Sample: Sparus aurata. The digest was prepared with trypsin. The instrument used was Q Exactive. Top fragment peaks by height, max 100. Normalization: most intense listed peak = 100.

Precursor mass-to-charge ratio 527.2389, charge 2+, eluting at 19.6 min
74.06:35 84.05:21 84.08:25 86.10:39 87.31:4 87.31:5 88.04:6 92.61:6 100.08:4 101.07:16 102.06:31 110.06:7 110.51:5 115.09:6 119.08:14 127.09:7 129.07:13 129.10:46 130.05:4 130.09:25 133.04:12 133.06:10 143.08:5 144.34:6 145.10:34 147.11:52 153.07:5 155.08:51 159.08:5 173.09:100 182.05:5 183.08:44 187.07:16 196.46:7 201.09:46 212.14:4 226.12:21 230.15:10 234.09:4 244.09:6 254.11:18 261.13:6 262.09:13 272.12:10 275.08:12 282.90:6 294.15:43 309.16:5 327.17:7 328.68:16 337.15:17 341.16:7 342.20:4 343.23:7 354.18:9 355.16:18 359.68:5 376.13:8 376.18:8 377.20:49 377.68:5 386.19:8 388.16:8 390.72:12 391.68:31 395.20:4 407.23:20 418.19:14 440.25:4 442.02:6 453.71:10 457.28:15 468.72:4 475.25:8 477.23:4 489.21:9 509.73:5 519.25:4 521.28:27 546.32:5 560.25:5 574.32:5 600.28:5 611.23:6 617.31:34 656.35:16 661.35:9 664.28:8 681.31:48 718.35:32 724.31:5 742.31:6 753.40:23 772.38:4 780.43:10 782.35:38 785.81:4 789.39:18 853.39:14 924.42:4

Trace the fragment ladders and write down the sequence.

The precursor at m/z 527.2389, charge 2+, has a neutral mass of 1052.463 Da.

y series | from C-terminus | start H2O + H+ (19.018):
y1 147.11: +128.09 = K
y2 294.15: +147.04 = M(+15.99)
y3 407.23: +113.08 = L/I
y4 521.28: +114.05 = N
y5 681.31: +160.03 = C(+57.02)
y6 782.35: +101.04 = T
y7 853.39: +71.04 = A
y8 924.42: +71.03 = A
MH+ exceeds the last y ion by 129.05, corresponding to E

b fragments, read from the N-terminus, starting with one proton (1.007):
b2 201.09: +200.08 = a gap consistent with A + E
b3 272.12: +71.03 = A

matched_peptide = EAATC(+57.02)NLM(+15.99)K; calculated_mass = 1052.463 Da. These steps cannot tell L from I.

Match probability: 99%
Ions assigned:
a2 173.09
y1 147.11
y5 681.31
y1-H2O 129.10
b2 201.09
b2-H2O 183.08
y2 294.15
immonium L/I 86.10
y6 782.35
immonium T 74.06
y5-CH4SO 617.31
y6-CH4SO 718.35
a1 102.06
y6++ 391.68
y4 521.28
y1-NH3 130.09
immonium K-NH3 84.08
immonium E-H2O 84.05
y3 407.23
b4-H2O 355.16
b3-H2O 254.11
y7-CH4SO 789.39
y4-CH4SO 457.28
y7-H2O++ 418.19
y7 853.39
internal TC(+57.02) 262.09
immonium C(cam) 133.04
internal C(+57.02)N 275.08
y2-CH4SO 230.15
b3 272.12
y8-H2O++ 453.71
internal TC(+57.02)NL 489.21
internal TC(+57.02)N 376.13
y5-NH3 664.28
internal C(+57.02)NL 388.16
y5++ 341.16
y3-CH4SO 343.23
internal LM(+15.99) 261.13
b7-H2O 742.31
internal AA-CO 115.09
y5-CH4SO++ 309.16
y6-CH4SO++ 359.68
internal AA 143.08
internal TC(+57.02)-CO 234.09
y8 924.42